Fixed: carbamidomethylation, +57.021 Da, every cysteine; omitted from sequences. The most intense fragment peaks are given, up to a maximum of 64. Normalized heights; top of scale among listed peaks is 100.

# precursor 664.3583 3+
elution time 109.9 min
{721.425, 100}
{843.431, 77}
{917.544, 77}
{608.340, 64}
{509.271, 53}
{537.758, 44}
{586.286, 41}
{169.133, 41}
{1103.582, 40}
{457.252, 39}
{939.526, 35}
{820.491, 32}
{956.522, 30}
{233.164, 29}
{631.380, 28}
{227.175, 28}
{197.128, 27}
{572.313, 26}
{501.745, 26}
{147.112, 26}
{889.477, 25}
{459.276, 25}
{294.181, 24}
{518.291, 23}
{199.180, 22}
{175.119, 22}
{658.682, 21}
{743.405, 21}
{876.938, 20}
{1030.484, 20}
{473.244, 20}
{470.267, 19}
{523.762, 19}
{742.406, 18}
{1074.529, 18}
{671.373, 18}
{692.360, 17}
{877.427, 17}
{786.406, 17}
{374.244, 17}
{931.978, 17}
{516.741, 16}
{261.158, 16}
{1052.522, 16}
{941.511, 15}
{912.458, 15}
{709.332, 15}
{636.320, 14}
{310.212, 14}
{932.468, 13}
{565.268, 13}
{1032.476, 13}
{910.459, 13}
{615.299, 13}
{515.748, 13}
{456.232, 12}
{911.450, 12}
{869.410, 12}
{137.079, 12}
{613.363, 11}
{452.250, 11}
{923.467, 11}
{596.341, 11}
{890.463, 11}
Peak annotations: 147.112 is y1, 294.181 is y2, 310.212 is int. PVL, 452.250 is y4, 456.232 is b8²⁺, 459.276 is y9²⁺, 509.271 is y5, 537.758 is b9²⁺, 586.286 is b10²⁺, 596.341 is b6-NH3, 608.340 is y6, 613.363 is b6, 658.682 is precursor-NH3³⁺, 692.360 is b12²⁺, 721.425 is y7, 820.491 is y8, 911.450 is b8, 917.544 is y9, 923.467 is y17-NH3²⁺, 931.978 is y17²⁺, 1074.529 is b9
Possible peptides: {"KGTLNVEFYPVLVGSAFK with a sodium ion in place of a proton (+21.982 Da); the site is not settled": "fairly confident, 90%"}
Source protein: Elongation factor G (fusA, A0ABN3ZF15); Protein's organism: Bacillus atrophaeus; Neutral mass: 1990.053 Da

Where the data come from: Species sampled: Bacillus atrophaeus ATCC 9372. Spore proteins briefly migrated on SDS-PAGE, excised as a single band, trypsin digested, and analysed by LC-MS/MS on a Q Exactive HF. Conditions of this sample: strain: ATCC 9372; material: spores; extract: SDS-PAGE single band, trypsin digest. The sample was digested using trypsin. Source instrument: Q Exactive HF.